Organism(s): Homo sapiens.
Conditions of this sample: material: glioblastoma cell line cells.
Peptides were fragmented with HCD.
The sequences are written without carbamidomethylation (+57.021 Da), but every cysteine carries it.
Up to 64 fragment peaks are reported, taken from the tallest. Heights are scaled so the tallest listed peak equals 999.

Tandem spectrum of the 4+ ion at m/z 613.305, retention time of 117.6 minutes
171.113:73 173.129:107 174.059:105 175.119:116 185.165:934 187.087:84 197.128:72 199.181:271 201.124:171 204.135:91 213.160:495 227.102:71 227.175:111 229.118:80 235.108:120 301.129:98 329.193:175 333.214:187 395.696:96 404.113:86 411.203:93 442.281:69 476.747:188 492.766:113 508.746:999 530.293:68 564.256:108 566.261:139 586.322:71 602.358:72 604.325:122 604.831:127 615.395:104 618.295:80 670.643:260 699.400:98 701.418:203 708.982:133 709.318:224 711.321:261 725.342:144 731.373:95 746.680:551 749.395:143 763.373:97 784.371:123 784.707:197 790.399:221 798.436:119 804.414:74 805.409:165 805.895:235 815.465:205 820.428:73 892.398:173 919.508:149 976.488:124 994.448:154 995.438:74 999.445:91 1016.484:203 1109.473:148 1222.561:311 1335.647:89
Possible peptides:
1. VLIDIREYWMDPEGEM[Oxidation]KPGR 99%
Calculated monoisotopic mass: 2449.1770 Da | Intensity explained: 55% | Taxon: Homo sapiens
Labelled peaks:
y1+ 175.12
a2+ 185.17
internal LI-CO 199.18
internal ID-CO 201.12
b2+ 213.16
internal PE 227.10
internal LI 227.18
internal ID 229.12
y3+ 329.19
y7++ 395.70
y9-CH4SO++ 476.75
y9++ 508.75
y10++ 566.26
b9-NH3++ 586.32
y5+ 604.33
y16+++ 670.64
y17+++ 708.98
y17+++ isotope 709.32
y18+++ 746.68
y19+++ 784.37
y19+++ isotope 784.71
y7+ 790.40
y9-NH3+ 999.45
y9+ 1016.48